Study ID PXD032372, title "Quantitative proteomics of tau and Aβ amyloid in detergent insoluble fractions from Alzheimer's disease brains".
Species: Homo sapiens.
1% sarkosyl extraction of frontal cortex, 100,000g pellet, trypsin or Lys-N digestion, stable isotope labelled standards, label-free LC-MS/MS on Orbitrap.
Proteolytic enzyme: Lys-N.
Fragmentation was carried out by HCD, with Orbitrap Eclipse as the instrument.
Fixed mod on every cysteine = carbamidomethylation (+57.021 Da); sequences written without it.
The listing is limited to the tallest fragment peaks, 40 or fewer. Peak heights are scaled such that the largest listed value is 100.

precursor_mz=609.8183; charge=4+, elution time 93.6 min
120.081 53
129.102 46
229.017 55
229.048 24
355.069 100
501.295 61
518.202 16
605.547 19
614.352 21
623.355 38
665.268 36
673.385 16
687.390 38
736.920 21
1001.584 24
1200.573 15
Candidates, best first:
1) KIQRFLSQPFQVAEVFTGHM[Oxidation]G | 90%
Modifications: oxidation on M20 | Chemical formula: C111H170N30O30S | Monoisotopic mass: 2435.2420 Da | Precursor mass error: +0.9 ppm | Explained intensity: 53% | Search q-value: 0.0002 | Species: Homo sapiens | Measured neutral mass: 2435.244 Da | Stretches of unproven order: K1-Q8, P9-F10, A13-V15, T17-G21
Assigned peaks:
120.081 53 imm. F
129.102 46 ?
229.017 55 ?
229.048 24 ?
355.069 100 ?
501.295 61 b8++
518.202 16 y5
605.547 19 ?
614.352 21 b10-H2O++
623.355 38 b10++
665.268 36 y6
673.385 16 ?
687.390 38 b11++
736.920 21 b12++
1001.584 24 b8
1200.573 15 ?